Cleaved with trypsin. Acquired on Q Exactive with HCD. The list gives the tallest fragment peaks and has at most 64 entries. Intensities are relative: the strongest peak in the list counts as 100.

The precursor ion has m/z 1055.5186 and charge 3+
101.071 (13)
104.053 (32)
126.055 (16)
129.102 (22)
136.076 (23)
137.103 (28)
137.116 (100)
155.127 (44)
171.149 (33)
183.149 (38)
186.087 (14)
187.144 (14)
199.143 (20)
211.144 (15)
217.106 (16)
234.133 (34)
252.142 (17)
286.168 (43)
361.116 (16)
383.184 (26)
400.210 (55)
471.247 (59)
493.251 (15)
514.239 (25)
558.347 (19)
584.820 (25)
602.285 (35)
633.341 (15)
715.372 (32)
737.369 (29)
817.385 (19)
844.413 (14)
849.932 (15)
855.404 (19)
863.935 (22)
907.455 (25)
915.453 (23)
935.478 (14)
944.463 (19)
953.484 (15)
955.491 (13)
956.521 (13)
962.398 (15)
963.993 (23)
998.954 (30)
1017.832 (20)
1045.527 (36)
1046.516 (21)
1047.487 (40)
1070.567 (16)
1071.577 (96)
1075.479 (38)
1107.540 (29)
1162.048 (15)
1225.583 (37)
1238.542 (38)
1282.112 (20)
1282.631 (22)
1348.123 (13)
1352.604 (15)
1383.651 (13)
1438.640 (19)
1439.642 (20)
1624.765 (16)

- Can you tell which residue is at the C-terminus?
  Residue: lysine (K).

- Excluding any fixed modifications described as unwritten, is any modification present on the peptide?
  Yes, the peptide bears a heavy SILAC label on K2, a heavy SILAC label on R6, a heavy SILAC label on K9, carbamidomethylation on C19 and a heavy SILAC label on K27.

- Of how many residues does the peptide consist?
  The peptide is 27 residues long.

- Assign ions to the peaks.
  * 155.127 = y1
* 286.168 = y2
* 400.210 = y3
* 471.247 = y4
* 602.285 = y5
* 715.372 = y6
* 844.413 = y7
* 915.453 = y8
* 1075.479 = y9
* 1238.542 = y10
* 998.954 = y17++
* 1047.487 = y18++
* 1383.651 = y24++
* 252.142 = b2
* 514.239 = b4
* 737.369 = b6
* 935.478 = b8
* 1071.577 = b9
* 584.820 = b10++
* 633.341 = b11++
* 863.935 = b15++
* 907.455 = b16++
* 963.993 = b17++
* 1045.527 = b18++
* 1225.583 = b21++
* 1282.112 = b22++
* 137.116 = y1-H2O
* 383.184 = y3-NH3
* 234.133 = b2-H2O
* 817.385 = b7-NH3
* 955.491 = b17-NH3++
* 186.087 = int(AN)
* 361.116 = int(C[+57.0215]AE)
* 104.053 = imm M
* 136.076 = imm Y

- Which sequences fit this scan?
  {"DK[+8.0142]FDGR[+10.0083]PTK[+8.0142]PPPNSYSLYC[+57.0215]AELMANMK[+8.0142]": "99%"}

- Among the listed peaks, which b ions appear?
  b2, b4, b6, b8, b9, b10, b11, b15, b16, b17, b18, b21 and b22.

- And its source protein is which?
  Nucleolar transcription factor 1 (UBTF, P17480), residues 291 to 317.